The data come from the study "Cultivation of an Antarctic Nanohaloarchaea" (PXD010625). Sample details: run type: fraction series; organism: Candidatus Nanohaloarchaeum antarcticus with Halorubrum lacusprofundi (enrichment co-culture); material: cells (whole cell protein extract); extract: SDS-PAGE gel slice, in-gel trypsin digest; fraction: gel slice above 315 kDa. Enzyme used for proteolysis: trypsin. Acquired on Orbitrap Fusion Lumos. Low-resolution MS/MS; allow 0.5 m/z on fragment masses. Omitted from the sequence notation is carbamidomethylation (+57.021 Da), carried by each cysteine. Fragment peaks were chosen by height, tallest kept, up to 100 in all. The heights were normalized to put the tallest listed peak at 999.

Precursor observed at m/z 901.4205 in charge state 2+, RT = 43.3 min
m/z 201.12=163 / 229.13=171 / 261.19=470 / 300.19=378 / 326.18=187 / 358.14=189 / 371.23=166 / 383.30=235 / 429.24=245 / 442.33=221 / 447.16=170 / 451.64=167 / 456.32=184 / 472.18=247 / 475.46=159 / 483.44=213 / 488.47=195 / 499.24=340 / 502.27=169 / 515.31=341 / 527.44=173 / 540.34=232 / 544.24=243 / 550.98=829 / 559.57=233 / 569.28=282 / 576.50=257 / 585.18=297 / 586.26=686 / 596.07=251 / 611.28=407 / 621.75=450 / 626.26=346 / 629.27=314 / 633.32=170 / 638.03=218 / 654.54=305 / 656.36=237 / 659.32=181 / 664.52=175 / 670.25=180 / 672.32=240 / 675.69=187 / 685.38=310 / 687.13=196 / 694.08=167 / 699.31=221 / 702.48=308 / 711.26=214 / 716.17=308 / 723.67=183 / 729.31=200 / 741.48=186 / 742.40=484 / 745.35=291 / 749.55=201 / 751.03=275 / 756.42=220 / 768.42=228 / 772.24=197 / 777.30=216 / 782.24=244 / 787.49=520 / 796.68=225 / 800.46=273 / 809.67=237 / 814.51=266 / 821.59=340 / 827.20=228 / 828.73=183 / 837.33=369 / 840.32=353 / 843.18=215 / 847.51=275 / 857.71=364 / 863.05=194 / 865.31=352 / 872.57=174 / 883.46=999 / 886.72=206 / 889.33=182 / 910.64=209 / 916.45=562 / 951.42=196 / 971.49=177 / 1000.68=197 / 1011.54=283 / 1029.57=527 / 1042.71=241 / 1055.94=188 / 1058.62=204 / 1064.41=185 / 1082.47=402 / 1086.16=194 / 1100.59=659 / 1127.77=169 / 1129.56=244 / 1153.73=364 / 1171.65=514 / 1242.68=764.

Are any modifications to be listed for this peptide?
None.

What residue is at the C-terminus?
Residue: glutamate (E).

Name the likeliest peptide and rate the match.
EALEDADGDLAAAIADLE (confidence 99%)

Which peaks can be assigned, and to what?
b2 201.12, y2 261.19, y4 447.16, b5-H2O 540.34, b6-H2O 611.28, b6 629.27, y7 702.48, y9 886.72, b9 916.45, b10-H2O 1011.54, b10 1029.57, y11 1058.62, b11 1100.59, b12 1171.65, b13 1242.68

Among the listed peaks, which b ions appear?
b2, b6, b9, b10, b11, b12 and b13.

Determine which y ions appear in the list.
y2, y4, y7, y9 and y11.